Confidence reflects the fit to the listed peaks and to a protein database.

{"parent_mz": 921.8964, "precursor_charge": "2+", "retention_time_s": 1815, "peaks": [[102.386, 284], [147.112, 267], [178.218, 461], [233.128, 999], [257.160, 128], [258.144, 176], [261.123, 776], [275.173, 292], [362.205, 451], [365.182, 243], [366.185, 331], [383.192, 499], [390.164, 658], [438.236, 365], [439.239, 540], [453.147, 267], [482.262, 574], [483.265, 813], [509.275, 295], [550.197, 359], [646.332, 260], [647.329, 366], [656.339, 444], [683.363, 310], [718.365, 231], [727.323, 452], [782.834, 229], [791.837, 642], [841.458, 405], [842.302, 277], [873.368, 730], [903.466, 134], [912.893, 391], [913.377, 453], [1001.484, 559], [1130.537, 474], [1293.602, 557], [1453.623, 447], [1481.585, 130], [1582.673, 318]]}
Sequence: PYEC[+57.0215]YEC[+57.0215]GKFFSQK
Est. probability: 99%
Theoretical neutral mass: 1841.7753 Da
Cleavages seen: 12 of 13
Observed mass: 1841.778 Da
Explained peaks: 147.112 y1, 233.128 a2, 257.160 y2-H2O, 258.144 y2-NH3, 261.123 b2, 275.173 y2, 362.205 y3, 390.164 b3, 453.147 internal-YEC[+57.0215], 509.275 y4, 550.197 b4, 656.339 y5, 727.323 y11++, 782.834 y12-H2O++, 791.837 y12++, 841.458 y7, 842.302 b6, 873.368 y13++, 912.893 parent-H2O++, 913.377 parent-NH3++, 1001.484 y8, 1130.537 y9, 1293.602 y10, 1453.623 y11, 1481.585 b11, 1582.673 y12

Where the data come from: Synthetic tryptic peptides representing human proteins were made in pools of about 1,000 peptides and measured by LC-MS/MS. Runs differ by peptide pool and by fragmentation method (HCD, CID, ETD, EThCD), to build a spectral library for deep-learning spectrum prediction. Recorded for this sample: run type: standard; material: synthetic tryptic peptide pool. The fragmentation method was HCD, and the measurements were made on Orbitrap Fusion ETD. No biological sample was used; the peptides were synthesised.